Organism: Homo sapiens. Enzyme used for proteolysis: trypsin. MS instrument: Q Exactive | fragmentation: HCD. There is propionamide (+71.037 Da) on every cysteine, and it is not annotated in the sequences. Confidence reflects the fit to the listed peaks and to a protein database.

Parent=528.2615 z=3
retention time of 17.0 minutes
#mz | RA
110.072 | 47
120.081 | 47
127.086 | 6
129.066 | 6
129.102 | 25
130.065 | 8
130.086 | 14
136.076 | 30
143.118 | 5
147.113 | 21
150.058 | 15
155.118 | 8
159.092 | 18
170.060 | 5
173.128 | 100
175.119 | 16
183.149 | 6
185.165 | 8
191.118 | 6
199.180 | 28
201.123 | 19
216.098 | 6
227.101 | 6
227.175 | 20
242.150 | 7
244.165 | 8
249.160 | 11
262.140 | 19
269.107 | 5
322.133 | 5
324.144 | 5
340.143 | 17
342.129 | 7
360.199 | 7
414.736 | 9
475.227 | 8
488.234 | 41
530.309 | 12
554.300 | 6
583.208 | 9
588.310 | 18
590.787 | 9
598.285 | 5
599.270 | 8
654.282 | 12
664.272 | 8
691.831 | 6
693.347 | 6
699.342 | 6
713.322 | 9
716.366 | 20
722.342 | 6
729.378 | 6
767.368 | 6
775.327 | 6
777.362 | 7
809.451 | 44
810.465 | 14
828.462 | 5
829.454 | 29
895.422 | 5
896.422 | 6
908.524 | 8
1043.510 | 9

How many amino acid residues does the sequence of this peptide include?
Residue count: 13.

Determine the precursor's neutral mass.
Mass (neutral) 1581.763 Da, computed as (m/z − 1.00728) × 3.

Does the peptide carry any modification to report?
None to report.

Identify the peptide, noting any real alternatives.
SLAMHWQLQPEDK (0.99)

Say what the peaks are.
y1 at 147.113 | y2 at 262.140 | y4 at 488.234 | y6 at 729.378 | y8 at 1043.510 | y9^2 at 590.787 | y11^2 at 691.831 | b2 at 201.123 | y1-18 at 129.102 | y1-17 at 130.086 | y5-18 at 598.285 | y5-17 at 599.270 | a2 at 173.128 | a3 at 244.165 | internal AMH at 340.143 | internal PED at 342.129 | imm. H at 110.072 | imm. W at 159.092

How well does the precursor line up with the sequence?
Computed m/z 528.2609, giving +1.1 ppm error.

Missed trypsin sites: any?
Zero missed sites.

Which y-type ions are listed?
y1, y2, y4, y6, y8, y9 and y11.

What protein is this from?
Integrin alpha-6 (ITGA6, P23229), residues 47 to 59.